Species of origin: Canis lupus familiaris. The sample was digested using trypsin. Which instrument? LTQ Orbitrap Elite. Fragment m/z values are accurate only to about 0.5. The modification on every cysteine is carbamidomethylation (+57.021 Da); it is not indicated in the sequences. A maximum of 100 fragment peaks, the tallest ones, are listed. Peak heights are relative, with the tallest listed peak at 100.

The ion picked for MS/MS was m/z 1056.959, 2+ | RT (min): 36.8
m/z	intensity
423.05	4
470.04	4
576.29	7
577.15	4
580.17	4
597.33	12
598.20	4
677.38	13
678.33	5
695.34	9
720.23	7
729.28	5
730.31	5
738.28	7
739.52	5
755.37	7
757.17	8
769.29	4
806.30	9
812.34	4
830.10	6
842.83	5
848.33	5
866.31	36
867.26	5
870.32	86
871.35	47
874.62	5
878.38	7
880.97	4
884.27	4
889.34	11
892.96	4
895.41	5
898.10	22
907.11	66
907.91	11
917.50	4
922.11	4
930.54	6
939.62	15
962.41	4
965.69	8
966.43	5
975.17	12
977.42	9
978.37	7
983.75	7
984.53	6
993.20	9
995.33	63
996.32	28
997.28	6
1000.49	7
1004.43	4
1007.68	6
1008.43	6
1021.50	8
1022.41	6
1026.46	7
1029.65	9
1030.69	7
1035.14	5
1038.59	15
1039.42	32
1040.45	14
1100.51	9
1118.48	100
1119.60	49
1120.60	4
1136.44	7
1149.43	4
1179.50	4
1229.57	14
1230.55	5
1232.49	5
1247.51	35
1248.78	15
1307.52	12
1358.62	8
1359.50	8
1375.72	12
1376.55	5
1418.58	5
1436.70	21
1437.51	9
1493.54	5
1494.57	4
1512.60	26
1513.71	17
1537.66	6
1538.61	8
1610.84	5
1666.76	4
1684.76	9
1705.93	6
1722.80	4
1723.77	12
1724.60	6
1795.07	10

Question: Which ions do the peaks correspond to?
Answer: 576.29 -> y6 | 677.38 -> y7 +T | 806.30 -> y8 +E | 1021.50 -> y10 +SQ | 1118.48 -> y11 +P | 1247.51 -> y12 +E | 1375.72 -> y13 +Q | 1512.60 -> y14 +H | 757.17 -> y14²⁺ | 1684.76 -> y16 +GD | 842.83 -> y16²⁺ | 878.38 -> y17²⁺ +A | 907.11 -> y18²⁺ +G | 738.28 -> b9 | 866.31 -> b10 +Q | 995.33 -> b11 +E | 1179.50 -> b13 +PS | 1307.52 -> b14 +Q | 1436.70 -> b15 +E | 1537.66 -> b16 +T | 1723.77 -> b18 +GE | 917.50 -> y9-NH3 | 1004.43 -> y10-NH3 | 1100.51 -> y11-H2O | 1229.57 -> y12-H2O | 1358.62 -> y13-NH3 | 1666.76 -> y16-H2O | 720.23 -> b9-H2O | 848.33 -> b10-H2O | 977.42 -> b11-H2O | 1418.58 -> b15-H2O | 898.10 -> y18-H2O²⁺ or b19²⁺ | 678.33 -> y7 isotope | 867.26 -> b10 isotope | 996.32 -> b11 isotope | 1022.41 -> y10 isotope | 1119.60 -> y11 isotope | 1376.55 -> y13 isotope | 1437.51 -> b15 isotope | 1513.71 -> y14 isotope | 1724.60 -> b18 isotope

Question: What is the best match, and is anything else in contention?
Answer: GGADGAGDHQEPSQETGEATAK
Match probability: 0.99

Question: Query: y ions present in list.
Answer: y6, y7, y8, y10, y11, y12, y13, y14, y16, y17 and y18.